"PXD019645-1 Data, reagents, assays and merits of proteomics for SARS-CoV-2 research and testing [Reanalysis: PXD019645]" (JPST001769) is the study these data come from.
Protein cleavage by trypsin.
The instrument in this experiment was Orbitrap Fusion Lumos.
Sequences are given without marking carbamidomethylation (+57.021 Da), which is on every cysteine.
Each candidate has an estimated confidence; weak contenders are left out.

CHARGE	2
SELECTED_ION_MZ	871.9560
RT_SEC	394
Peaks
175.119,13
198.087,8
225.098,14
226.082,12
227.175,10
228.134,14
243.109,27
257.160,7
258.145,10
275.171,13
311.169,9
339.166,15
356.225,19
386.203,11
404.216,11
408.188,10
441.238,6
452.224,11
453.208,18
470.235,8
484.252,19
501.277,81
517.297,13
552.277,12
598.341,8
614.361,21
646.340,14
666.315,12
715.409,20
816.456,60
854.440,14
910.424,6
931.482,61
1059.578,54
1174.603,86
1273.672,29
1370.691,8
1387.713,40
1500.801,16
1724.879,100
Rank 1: QNLNVDKDTTLPASAR (near certain)
Mods: none | Monoisotopic mass: 1741.8959 Da | Error: +0.9 ppm | Share of listed intensity explained: 72% | Bonds covered: 11 of 15 | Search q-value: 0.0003 | Precursor neutral mass: 1741.897 Da
Annotation:
y1 175.119
b2-H2O 225.098
b2-NH3 226.082
internal-NL 228.134
b2 243.109
b3-NH3 339.166
b4-H2O 452.224
b4-NH3 453.208
b4 470.235
y5-NH3 484.252
y5 501.277
b5-NH3 552.277
y6 614.361
b6-H2O 666.315
y7 715.409
y8 816.456
b8-NH3 910.424
y9 931.482
y10 1059.578
y11 1174.603
y12 1273.672
y13-NH3 1370.691
y13 1387.713
y14 1500.801